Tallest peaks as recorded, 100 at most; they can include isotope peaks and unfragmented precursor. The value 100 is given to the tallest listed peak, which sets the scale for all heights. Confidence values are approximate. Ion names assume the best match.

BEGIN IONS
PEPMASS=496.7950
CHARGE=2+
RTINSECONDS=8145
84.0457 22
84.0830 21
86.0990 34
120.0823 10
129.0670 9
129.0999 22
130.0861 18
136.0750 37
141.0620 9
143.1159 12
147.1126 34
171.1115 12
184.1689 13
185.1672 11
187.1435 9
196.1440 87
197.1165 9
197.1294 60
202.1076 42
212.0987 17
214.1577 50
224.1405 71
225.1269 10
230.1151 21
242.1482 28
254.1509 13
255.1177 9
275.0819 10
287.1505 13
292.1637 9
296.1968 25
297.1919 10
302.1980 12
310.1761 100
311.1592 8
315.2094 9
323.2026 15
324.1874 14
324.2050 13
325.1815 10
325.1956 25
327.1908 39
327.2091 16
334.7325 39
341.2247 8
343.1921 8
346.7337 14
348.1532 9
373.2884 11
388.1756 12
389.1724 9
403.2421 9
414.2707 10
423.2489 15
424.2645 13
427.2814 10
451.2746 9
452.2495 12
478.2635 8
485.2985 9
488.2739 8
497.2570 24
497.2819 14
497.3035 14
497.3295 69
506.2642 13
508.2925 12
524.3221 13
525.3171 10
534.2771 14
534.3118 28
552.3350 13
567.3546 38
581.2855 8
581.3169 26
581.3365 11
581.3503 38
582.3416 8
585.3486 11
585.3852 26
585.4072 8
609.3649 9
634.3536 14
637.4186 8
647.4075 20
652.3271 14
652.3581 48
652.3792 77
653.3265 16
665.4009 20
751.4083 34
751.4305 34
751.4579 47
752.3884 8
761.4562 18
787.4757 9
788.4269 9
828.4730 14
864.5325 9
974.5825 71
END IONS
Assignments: y1 (147.1126); y2 (310.1761); y3 (423.2489); y4 (524.3221); y5 (581.3365); y6 (652.3581); y7 (751.4305); y8 (864.5325); b2 (242.1482); b3 (341.2247); y1-18 (129.0999); y1-17 (130.0861); y2-18 (292.1637); y4-17^2 (254.1509); y6-18 (634.3536); y8-17^2 (424.2645); b2-18 (224.1405); b2-17 (225.1269); b3-18 (323.2026); b3-17 (324.1874); b5-18 (451.2746); b5-17 (452.2495); b6-18 (552.3350); b7-18 (665.4009); b8-18 (828.4730); a2 (214.1577); p-17^2 (488.2739); int(AGT-18) (212.0987); int(AGT) (230.1151); int(AGTL) (343.1921); Q-17 immonium (84.0457); K-17 immonium (84.0830); L/I immonium (86.0990); Y immonium (136.0750); y5+i (582.3416)
Interpretation: QLVAGTLYK
How sure: confident, 99%
Calculated monoisotopic mass: 991.5702 Da | Precursor error: +5.2 ppm | Explained intensity: 38% | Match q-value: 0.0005 | Source protein: Cystatin (cst3.S, A0A1L8G3E1) | Protein positions: 68-76 | Species: Xenopus laevis | Stretches of unproven order: none

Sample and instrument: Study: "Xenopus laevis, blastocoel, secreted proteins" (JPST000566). Sample origin: Xenopus laevis. Proteome analysis of blastocoel fluid from Xenopus laevis embryos to identify secreted proteins, using sensitive nanoLC-MS/MS with miniaturized spray columns. NanoLC-MS/MS with miniaturized spray columns on Orbitrap Fusion Lumos, TripleTOF 5600 or Q Exactive. Digested with trypsin.